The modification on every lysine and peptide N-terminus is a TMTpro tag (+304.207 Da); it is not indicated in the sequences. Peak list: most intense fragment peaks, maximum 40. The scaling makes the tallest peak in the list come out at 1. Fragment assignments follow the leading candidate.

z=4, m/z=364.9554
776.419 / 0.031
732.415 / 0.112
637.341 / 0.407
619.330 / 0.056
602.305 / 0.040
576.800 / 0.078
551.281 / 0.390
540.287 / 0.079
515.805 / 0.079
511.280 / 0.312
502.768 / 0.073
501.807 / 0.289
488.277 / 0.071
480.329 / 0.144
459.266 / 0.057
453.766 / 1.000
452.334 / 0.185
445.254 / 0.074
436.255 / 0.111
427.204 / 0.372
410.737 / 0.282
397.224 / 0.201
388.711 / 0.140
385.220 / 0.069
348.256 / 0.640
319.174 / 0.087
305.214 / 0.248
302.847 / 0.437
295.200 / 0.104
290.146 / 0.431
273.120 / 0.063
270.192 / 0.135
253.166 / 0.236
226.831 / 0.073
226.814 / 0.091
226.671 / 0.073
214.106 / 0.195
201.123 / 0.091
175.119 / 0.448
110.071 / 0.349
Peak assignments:
175.119,y1
290.146,y2
427.204,y3
214.106,y3^2
540.287,y4
637.341,y5
319.174,y5^2
397.224,y6^2
453.766,y7^2
302.847,y7^3
511.280,y8^2
436.255,b1
551.281,b2
410.737,b4^2
459.266,b5^2
515.805,b6^2
273.120,y2-17
619.330,y5-18
776.419,y6-17
388.711,y6-17^2
445.254,y7-17^2
502.768,y8-17^2
270.192,int IR
385.220,int N[Deamidated]IR
480.329,int IRPL
110.071,imm(H)
305.214,tag ion
Suggested sequence: MN[Deamidated]IRPLHDR - very high, 99%
Modifications: deamidation on N2
Molecular formula: C56[13C]7H106N18[15N]2O17S
Precursor mass error: -1.1 ppm
Intensity explained: 75%
Backbone bonds with an ion: 8 of 8
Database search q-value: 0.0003
Precursor neutral mass: 1455.792 Da

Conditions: Enzyme: trypsin. MS used: Orbitrap Fusion Lumos.